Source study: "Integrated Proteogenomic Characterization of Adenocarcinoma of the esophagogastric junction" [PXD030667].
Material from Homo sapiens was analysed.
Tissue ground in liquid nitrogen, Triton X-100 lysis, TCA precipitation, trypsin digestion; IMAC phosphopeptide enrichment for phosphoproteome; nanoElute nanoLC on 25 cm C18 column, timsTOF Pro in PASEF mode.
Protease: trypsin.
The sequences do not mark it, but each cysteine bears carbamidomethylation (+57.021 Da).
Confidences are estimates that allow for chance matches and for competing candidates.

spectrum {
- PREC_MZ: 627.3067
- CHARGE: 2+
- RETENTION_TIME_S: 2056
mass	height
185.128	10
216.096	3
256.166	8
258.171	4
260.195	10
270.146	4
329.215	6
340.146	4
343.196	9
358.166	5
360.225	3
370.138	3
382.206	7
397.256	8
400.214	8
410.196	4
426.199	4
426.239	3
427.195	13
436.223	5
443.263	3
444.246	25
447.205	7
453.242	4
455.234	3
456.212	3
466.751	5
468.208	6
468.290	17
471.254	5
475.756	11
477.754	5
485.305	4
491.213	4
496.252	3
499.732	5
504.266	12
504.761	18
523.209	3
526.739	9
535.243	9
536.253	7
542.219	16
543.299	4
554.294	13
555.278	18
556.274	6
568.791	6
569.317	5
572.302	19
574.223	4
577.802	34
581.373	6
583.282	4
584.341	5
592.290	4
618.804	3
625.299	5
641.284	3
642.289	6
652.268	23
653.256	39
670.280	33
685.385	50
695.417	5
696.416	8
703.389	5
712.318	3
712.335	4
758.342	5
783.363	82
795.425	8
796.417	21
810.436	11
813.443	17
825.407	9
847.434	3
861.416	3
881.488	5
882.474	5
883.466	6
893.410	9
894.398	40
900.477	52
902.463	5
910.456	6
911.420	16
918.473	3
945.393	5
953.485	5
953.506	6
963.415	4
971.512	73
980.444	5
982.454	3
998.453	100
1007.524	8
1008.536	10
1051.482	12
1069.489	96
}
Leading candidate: ALASQLQDS[+79.9663]LK 99%
PTMs: phosphorylation on S9
Theoretical neutral mass: 1252.6064 Da
Error: -6.0 ppm
Intensity explained: 66%
Taxon: Homo sapiens
Measured neutral mass: 1252.599 Da
Stretches of unproven order: A1-L2, L10-K11
Explained peaks:
998.453 → y8
1069.489 → y9
783.363 → y6
971.512 → y9-H3PO4
900.477 → y8-H3PO4
685.385 → y6-H3PO4
894.398 → y7-NH3
653.256 → y5-NH3
670.280 → y5
444.246 → y4-H3PO4
652.268 → y5-H2O
572.302 → y5-H3PO4
813.443 → y7-H3PO4
542.219 → y4
911.420 → y7
427.195 → y3
1051.482 → y9-H2O
185.128 → b2
260.195 → y2
893.410 → y7-H2O
526.739 → y9-NH3++
343.196 → b4
535.243 → y9++
256.166 → b3
447.205 → y7-H2O++
329.215 → y3-H3PO4
471.254 → b5
980.444 → y8-H2O
499.732 → y8++
584.341 → b6
491.213 → y8-NH3++
583.282 → y10-NH3++
453.242 → b5-H2O
443.263 → a5
216.096 → int. SQ
456.212 → y7++